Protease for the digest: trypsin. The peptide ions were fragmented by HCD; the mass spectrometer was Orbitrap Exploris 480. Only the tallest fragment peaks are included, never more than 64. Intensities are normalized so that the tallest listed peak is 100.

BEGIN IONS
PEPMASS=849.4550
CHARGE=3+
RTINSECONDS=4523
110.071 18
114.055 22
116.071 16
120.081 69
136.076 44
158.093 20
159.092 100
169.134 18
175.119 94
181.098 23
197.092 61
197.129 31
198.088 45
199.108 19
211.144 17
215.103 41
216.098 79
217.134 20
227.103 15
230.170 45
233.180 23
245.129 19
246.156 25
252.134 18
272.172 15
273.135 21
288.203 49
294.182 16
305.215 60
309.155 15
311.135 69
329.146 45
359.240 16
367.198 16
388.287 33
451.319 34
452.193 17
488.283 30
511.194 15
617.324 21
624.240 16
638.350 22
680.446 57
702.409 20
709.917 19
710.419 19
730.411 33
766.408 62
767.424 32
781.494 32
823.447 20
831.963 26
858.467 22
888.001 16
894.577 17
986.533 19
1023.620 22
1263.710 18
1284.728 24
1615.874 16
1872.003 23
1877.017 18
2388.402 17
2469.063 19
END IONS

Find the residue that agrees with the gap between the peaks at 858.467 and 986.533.
Difference 128.066, in line with glutamine (Q) (residue mass 128.059).

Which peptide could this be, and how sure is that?
(ac)-ATNWGSLLQDK(tmtpro)QQLEELAR (99%)

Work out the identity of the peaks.
114.055 (b1), 158.093 (y1-NH3), 159.092 (imm W), 175.119 (y1), 197.092 (b2-H2O), 215.103 (b2), 246.156 (y2), 305.215 (tag ion), 311.135 (b3-H2O), 329.146 (b3), 359.240 (y3), 488.283 (y4), 617.324 (y5), 709.917 (y9++), 710.419 (y9++ iso1), 730.411 (y6), 767.424 (y10++), 858.467 (y7), 888.001 (y12++), 986.533 (y8)

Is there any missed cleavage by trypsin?
Missed sites: 1, after K11.

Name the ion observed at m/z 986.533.
The signal at m/z 986.533 corresponds to y8, namely the last 8 residues (QQLEELAR), charge 1+.

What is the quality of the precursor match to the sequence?
The error is -1.2 ppm relative to the theoretical m/z of 849.4560.